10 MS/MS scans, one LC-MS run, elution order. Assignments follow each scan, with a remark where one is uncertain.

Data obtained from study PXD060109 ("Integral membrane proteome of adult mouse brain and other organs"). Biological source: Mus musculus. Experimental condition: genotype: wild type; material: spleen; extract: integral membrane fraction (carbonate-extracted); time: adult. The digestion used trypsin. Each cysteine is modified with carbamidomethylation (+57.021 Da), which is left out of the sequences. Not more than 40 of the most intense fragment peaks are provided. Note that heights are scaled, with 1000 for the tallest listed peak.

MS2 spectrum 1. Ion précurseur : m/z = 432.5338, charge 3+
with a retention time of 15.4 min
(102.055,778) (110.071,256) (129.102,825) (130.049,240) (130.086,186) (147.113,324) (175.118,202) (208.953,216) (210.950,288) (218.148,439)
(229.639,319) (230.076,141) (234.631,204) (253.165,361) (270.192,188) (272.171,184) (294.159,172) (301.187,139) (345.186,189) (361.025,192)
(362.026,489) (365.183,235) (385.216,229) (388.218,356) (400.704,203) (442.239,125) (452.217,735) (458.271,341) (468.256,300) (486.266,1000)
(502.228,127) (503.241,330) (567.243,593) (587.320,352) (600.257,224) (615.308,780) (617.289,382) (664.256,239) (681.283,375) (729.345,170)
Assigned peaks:
- 147.11: y(1)
- 218.15: y(2)
- 365.18: y(3)
- 452.22: y(4)
- 567.24: y(5)
- 681.28: y(6)
- 270.19: b(2)
- 385.22: b(3)
- 486.27: b(4)
- 615.31: b(5)
- 729.35: b(6)
- 129.10: y(1)-H2O
- 130.09: y(1)-NH3
- 301.19: y(3)-CH4SO
- 388.22: y(4)-CH4SO
- 503.24: y(5)-CH4SO
- 617.29: y(6)-CH4SO
- 664.26: y(6)-NH3
- 253.17: b(2)-NH3
- 468.26: b(4)-H2O
- 234.63: b(4)-H2O 2+
- 458.27: a(4)
- 230.08: internal ND
- 102.06: Imm-E
Candidates:
1. LRDTENDSM(+15.99)AK (99%)

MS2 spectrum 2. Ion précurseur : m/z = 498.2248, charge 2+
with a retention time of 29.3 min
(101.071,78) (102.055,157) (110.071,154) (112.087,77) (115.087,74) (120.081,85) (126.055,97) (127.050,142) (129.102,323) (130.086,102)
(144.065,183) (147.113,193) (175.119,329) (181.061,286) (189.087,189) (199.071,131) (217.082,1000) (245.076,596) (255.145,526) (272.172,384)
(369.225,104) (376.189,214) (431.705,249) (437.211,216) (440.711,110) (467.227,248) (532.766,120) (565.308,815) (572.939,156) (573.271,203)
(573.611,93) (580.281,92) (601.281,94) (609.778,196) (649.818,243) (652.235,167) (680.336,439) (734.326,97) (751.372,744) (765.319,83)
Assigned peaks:
- 147.11: y(1)
- 565.31: y(4)
- 680.34: y(5)
- 751.37: y(6)
- 376.19: y(6) 2+
- 440.71: y(7) 2+
- 245.08: b(2)
- 129.10: y(1)-H2O
- 130.09: y(1)-NH3
- 431.71: y(7)-H2O 2+
- 217.08: a(2)
- 102.06: Imm-E
- 112.09: Imm-R-NH3
- 120.08: Imm-F
Candidates:
1. DEADFRDK (99%)

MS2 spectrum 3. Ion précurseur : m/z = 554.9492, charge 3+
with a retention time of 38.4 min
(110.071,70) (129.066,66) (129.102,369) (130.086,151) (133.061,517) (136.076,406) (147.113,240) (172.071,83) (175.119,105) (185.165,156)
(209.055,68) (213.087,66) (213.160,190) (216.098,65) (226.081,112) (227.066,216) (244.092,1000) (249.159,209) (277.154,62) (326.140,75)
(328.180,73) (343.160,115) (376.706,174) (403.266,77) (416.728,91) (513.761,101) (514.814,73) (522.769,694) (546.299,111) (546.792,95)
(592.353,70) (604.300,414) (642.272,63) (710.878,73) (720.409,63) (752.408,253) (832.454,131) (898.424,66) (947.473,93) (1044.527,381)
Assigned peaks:
- 147.11: y(1)
- 403.27: y(3)
- 832.45: y(7)
- 416.73: y(7) 2+
- 947.47: y(8)
- 1044.53: y(9)
- 522.77: y(9) 2+
- 604.30: y(10) 2+
- 244.09: b(2)
- 343.16: b(3)
- 129.10: y(1)-H2O
- 130.09: y(1)-NH3
- 513.76: y(9)-H2O 2+
- 226.08: b(2)-H2O
- 227.07: b(2)-NH3
- 216.10: a(2)
- 185.17: internal VI-CO
- 213.09: internal PD
- 213.16: internal VI
- 249.16: internal IY-CO
- 277.15: internal IY
- 642.27: internal PDGKED
- 136.08: Imm-Y
Candidates:
1. DQVIYPDGKEDQKK (99%)

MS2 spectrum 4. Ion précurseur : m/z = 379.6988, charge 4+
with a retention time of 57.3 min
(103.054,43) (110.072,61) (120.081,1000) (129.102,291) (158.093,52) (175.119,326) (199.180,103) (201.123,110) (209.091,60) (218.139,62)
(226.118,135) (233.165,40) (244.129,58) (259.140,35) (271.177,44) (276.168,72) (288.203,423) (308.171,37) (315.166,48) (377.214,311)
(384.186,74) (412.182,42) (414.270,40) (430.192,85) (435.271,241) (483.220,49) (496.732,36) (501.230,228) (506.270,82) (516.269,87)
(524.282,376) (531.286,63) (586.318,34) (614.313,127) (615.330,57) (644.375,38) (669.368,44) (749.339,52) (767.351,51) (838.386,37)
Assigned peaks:
- 175.12: y(1)
- 288.20: y(2)
- 435.27: y(3)
- 218.14: y(3) 2+
- 244.13: b(2)
- 158.09: y(1)-NH3
- 271.18: y(2)-NH3
- 226.12: b(2)-H2O
- 496.73: b(9)-H2O 2+
- 110.07: Imm-H
- 120.08: Imm-F
Candidates:
1. DKPICHTTGAFLR (90%)
Another precursor seems to contribute: KGEDALFTTR (3+, m/z 379.87): y(2) 276.17, b(3) 315.17, y(3) 377.21, b(4) 430.19, b(5) 501.23, y(4) 524.28, b(6) 614.31

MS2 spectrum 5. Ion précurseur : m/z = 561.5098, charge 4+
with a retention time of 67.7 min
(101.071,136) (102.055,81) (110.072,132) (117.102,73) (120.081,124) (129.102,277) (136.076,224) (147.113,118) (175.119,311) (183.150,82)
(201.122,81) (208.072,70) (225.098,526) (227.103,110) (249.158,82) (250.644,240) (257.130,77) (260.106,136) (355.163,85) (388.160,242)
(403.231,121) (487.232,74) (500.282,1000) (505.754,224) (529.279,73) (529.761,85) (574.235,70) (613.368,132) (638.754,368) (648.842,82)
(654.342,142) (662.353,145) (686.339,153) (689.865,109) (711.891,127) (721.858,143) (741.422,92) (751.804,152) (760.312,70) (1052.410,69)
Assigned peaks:
- 175.12: y(1)
- 403.23: y(3)
- 500.28: y(4)
- 250.64: y(4) 2+
- 613.37: y(5)
- 741.42: y(6)
- 225.10: b(2)
- 388.16: b(3)
- 487.23: b(4)
- 574.24: b(10) 2+
- 638.75: b(11) 2+
- 751.80: b(13) 2+
- 227.10: internal EP
- 355.16: internal PEQ
- 101.07: Imm-Q
- 102.06: Imm-E
- 110.07: Imm-H
- 136.08: Imm-Y
Candidates:
1. SHYVGDGRDCEPEQLPLDR (99%)

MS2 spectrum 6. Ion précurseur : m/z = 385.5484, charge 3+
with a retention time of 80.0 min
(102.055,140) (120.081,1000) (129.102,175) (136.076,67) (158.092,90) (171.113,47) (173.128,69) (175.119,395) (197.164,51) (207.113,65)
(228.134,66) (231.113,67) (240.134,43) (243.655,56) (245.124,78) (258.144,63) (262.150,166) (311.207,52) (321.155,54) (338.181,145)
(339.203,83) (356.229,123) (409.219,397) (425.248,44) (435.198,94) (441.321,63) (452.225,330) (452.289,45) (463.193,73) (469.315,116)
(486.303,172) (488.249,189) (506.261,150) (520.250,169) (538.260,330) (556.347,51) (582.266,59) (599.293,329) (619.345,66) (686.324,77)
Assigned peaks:
- 175.12: y(1)
- 338.18: y(2)
- 452.23: y(3)
- 599.29: y(4)
- 686.32: y(5)
- 356.23: b(3)
- 469.32: b(4)
- 556.35: b(5)
- 158.09: y(1)-NH3
- 321.16: y(2)-NH3
- 435.20: y(3)-NH3
- 582.27: y(4)-NH3
- 339.20: b(3)-NH3
- 452.29: b(4)-NH3
- 441.32: a(4)
- 228.13: internal LN
- 120.08: Imm-F
- 136.08: Imm-Y
Candidates:
1. KLNLSFNYR (99%)
Another precursor seems to contribute: KEFTLEFSR (3+, m/z 386.20): b(2) 258.14, y(2) 262.15, y(3) 409.22, b(4) 506.26, y(4) 538.26, b(5) 619.35

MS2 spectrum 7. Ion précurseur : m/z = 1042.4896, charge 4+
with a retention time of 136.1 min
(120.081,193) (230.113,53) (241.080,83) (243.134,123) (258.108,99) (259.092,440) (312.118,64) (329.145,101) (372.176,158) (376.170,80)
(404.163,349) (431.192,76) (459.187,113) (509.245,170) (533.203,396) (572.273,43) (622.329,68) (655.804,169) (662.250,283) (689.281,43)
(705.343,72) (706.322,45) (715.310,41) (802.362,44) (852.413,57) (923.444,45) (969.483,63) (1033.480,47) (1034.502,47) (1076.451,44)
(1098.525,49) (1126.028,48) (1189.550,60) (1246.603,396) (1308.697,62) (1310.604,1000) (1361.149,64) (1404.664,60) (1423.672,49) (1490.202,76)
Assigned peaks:
- 705.34: y(6)
- 852.41: y(7)
- 923.44: y(8)
- 258.11: b(2)
- 329.15: b(3)
- 1076.45: b(9)
- 1189.55: b(10)
- 1310.60: y(11)-H2O
- 655.80: y(11)-H2O 2+
- 241.08: b(2)-NH3
- 312.12: b(3)-NH3
- 459.19: b(4)-NH3
- 572.27: b(5)-NH3
- 230.11: a(2)
- 243.13: internal LE
- 259.09: internal EE
- 509.25: internal QKHD
- 120.08: Imm-F
Candidates:
1. QEAFLENEDLGNSVGSVEALLQKHDDFEEAFTAQEEK (60%)

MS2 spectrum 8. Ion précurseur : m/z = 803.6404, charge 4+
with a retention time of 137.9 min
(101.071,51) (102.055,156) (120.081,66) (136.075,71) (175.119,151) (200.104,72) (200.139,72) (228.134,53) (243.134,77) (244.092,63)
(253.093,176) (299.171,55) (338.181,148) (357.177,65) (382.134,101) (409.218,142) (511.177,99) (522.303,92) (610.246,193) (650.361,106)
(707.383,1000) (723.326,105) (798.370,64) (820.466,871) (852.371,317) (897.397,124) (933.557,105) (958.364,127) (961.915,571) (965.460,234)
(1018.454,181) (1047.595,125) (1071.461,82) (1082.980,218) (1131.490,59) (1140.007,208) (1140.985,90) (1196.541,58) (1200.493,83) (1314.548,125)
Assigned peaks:
- 175.12: y(1)
- 338.18: y(2)
- 409.22: y(3)
- 522.30: y(4)
- 650.36: y(5)
- 707.38: y(6)
- 820.47: y(7)
- 933.56: y(8)
- 1047.60: y(9)
- 253.09: b(2)
- 382.13: b(3)
- 511.18: b(4)
- 610.25: b(5)
- 723.33: b(6)
- 852.37: b(7)
- 965.46: b(8)
- 897.40: b(15) 2+
- 961.92: b(16) 2+
- 1018.45: b(17) 2+
- 1082.98: b(18) 2+
- 1140.01: b(19) 2+
- 1196.54: b(20) 2+
- 1131.49: b(19)-NH3 2+
- 200.14: internal NI-CO
- 228.13: internal NI
- 243.13: internal LE
- 244.09: internal EN
- 299.17: internal IGQ
- 357.18: internal LEN
- 101.07: Imm-Q
- 102.06: Imm-E
- 136.08: Imm-Y
Candidates:
1. DHEEVLEIPDRDSEEELENIIGQIAYR (99%)

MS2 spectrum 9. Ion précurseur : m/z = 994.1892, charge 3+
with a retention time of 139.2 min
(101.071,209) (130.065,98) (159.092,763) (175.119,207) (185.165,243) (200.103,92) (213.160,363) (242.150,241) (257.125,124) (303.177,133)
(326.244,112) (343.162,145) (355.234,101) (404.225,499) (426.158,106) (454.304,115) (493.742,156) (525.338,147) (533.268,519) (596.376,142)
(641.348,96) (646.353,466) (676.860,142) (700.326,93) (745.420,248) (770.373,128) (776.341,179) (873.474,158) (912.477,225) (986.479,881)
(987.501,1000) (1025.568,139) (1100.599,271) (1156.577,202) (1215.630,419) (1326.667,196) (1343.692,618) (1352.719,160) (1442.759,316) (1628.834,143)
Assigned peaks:
- 175.12: y(1)
- 303.18: y(2)
- 404.23: y(3)
- 533.27: y(4)
- 646.35: y(5)
- 745.42: y(6)
- 873.47: y(7)
- 1100.60: y(9)
- 1215.63: y(10)
- 1343.69: y(11)
- 1442.76: y(12)
- 1628.83: y(13)
- 213.16: b(2)
- 326.24: b(3)
- 454.30: b(4)
- 525.34: b(5)
- 596.38: b(6)
- 912.48: b(9)
- 1025.57: b(10)
- 1352.72: b(13)
- 1326.67: y(11)-NH3
- 185.17: a(2)
- 200.10: internal QA
- 242.15: internal LQ
- 257.13: internal QQ
- 343.16: internal VQD
- 355.23: internal ILQ
- 101.07: Imm-Q
- 159.09: Imm-W
Candidates:
1. VILQAANSDIQQAWVQDINQVLETQR (99%)

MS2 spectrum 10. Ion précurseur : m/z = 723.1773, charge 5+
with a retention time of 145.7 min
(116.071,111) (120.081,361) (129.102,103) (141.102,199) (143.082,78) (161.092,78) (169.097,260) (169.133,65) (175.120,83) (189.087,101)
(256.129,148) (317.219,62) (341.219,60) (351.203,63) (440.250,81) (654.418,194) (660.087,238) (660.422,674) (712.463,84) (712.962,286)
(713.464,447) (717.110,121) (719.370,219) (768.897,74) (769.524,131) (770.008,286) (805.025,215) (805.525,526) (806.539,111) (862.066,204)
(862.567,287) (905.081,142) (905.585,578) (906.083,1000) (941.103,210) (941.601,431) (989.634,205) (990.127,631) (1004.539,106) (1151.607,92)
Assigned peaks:
- 317.22: y(3)
- 719.37: y(14) 2+
- 768.90: y(15) 2+
- 1004.54: b(10)
- 1151.61: b(11)
- 129.10: y(1)-H2O
- 120.08: Imm-F
Candidates:
1. KLDALTTGFGFPVGAATLADEVGVDVAQHVAEDLGK (60%)